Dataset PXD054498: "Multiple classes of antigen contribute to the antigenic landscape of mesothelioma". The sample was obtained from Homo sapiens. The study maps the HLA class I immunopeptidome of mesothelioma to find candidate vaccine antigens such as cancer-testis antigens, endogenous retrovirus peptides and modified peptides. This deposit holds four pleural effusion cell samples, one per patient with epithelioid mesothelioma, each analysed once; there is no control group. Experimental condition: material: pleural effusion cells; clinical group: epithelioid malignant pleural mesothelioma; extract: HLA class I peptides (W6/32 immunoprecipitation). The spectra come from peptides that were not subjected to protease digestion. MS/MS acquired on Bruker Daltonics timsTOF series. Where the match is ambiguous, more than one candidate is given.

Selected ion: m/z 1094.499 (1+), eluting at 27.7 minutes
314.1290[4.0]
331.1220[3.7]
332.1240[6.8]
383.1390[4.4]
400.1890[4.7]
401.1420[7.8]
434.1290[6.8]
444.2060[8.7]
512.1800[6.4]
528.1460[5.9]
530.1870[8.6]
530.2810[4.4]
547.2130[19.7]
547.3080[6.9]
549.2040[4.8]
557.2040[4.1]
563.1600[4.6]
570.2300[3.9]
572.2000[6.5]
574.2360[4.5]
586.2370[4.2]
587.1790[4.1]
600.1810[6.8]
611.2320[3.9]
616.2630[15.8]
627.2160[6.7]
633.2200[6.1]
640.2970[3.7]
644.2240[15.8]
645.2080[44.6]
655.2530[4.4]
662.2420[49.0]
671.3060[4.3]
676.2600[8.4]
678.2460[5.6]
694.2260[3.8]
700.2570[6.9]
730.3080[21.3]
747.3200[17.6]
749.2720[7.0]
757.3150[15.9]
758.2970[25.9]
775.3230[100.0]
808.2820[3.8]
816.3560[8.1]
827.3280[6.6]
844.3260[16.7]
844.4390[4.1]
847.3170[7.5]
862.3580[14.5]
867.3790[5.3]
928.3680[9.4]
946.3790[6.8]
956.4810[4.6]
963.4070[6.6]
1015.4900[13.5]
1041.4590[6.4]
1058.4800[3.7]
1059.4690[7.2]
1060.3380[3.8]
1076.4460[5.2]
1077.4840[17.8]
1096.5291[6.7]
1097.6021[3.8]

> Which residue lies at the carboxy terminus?
Leucine or isoleucine (L/I).

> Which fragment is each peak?
m/z 331.1220: int. SEN
m/z 332.1240: b3
m/z 434.1290: int. CSEN
m/z 444.2060: int. SENI
m/z 530.1870: b5-H2O
m/z 530.2810: y5-NH3
m/z 547.3080: y5
m/z 644.2240: b6-H2O
m/z 645.2080: b6-NH3
m/z 662.2420: b6
m/z 757.3150: b7-H2O
m/z 758.2970: b7-NH3
m/z 775.3230: b7
m/z 862.3580: b8
m/z 946.3790: b9-NH3
m/z 963.4070: b9
m/z 1077.4840: precursor-NH3

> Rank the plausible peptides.
1. EVCSENISTL [almost certain]

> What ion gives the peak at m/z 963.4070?
The signal at m/z 963.4070 is annotated b9: the first 9 residues (EVCSENIST), charge 1+.

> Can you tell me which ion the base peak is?
The annotation at m/z 775.3230 is b7, which stands for the first 7 residues (EVCSENI), charge 1+.

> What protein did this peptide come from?
Conserved oligomeric Golgi complex subunit 4 (COG4, Q9H9E3), residues 552 to 561.

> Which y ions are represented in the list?
y5.